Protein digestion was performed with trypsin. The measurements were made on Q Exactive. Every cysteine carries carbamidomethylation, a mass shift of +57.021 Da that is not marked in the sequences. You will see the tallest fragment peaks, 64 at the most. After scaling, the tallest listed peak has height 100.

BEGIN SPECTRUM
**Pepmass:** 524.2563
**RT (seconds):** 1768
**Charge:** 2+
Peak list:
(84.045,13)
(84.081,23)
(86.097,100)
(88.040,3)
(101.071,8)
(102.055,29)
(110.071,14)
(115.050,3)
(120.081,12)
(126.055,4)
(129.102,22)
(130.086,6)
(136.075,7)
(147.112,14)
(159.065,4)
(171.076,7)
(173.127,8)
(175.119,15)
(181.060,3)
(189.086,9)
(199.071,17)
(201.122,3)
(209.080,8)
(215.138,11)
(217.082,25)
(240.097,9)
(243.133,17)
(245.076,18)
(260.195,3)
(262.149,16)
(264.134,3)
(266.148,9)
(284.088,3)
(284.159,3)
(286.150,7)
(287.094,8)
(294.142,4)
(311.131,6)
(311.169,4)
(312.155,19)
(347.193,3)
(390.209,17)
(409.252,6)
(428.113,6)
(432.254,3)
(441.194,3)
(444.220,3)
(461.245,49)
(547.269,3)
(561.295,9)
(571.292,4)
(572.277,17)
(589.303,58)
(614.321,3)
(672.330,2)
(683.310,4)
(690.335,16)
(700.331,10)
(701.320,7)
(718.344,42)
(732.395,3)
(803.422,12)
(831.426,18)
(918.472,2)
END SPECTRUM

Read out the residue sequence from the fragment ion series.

The precursor has m/z 524.2563 and charge 2+, which gives a neutral mass of 1046.498 Da.

y-ion ladder, read starting at the C-terminus, from H2O plus a proton (19.018):
y1 175.119: +156.101 = R
y2 262.149: +87.030 = S
y3 390.209: +128.060 = Q
y4 461.245: +71.036 = A
y5 589.303: +128.058 = Q
y6 718.344: +129.041 = E
y7 831.426: +113.082 = L/I
y8 918.472: +87.046 = S
Remainder from the last y ion to MH+: 129.03 = E

The spectrum is assigned to ESLEQAQSR, calculated mass 1046.499 Da. Note that the steps do not separate L from I.

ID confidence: 99%
Assignments: [(84.045, "E-H2O immonium"), (86.097, "L/I immonium"), (101.071, "Q immonium"), (102.055, "a(1)"), (173.127, "SL-CO internal"), (175.119, "y(1)"), (189.086, "a(2)"), (199.071, "b(2)-H2O"), (201.122, "SL internal"), (215.138, "LE-CO internal"), (217.082, "b(2)"), (243.133, "LE internal"), (262.149, "y(2)"), (286.150, "y(5)-H2O++"), (312.155, "b(3)-H2O"), (390.209, "y(3)"), (441.194, "b(4)-H2O"), (444.220, "y(4)-NH3"), (461.245, "y(4)"), (571.292, "y(5)-H2O"), (572.277, "y(5)-NH3"), (589.303, "y(5)"), (700.331, "y(6)-H2O"), (701.320, "y(6)-NH3"), (718.344, "y(6)"), (831.426, "y(7)"), (918.472, "y(8)")]